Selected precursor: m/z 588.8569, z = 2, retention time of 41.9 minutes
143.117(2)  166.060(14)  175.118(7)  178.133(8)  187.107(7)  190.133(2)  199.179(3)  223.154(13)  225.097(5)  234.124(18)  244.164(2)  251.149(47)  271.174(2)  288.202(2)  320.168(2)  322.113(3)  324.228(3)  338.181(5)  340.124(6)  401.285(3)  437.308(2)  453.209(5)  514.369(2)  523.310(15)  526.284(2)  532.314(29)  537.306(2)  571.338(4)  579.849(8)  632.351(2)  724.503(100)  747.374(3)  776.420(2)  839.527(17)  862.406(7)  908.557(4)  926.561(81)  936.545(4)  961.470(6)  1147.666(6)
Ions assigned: 175.118 [y_1+]; 223.154 [a_2+]; 225.097 [internal HS]; 251.149 [b_2+]; 271.174 [y_2-NH3+]; 288.202 [y_2+]; 320.168 [b_3-H2O+]; 322.113 [internal HSD-H2O]; 324.228 [internal PLL]; 338.181 [b_3+]; 340.124 [internal HSD]; 401.285 [y_3+]; 437.308 [internal PLLL]; 453.209 [b_4+]; 514.369 [y_4+]; 523.310 [y_9-H2O++]; 532.314 [y_9++]; 579.849 [parent-H2O++]; 724.503 [y_6+]; 776.420 [b_7+]; 839.527 [y_7+]; 908.557 [y_8-H2O+]; 926.561 [y_8+]
Peptide candidates:
  LHSDPLLLIR 99%
Theoretical neutral mass: 1175.7026 Da
Precursor error: -2.9 ppm
Intensity explained: 80%
Bond coverage: 8 of 9
Stretches of unproven order: P5-L6

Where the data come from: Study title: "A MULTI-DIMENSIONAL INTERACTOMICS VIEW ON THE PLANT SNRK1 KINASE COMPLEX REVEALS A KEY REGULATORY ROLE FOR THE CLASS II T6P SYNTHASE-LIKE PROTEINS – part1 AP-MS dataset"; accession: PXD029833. Sample origin: Arabidopsis thaliana. The digest was prepared with trypsin.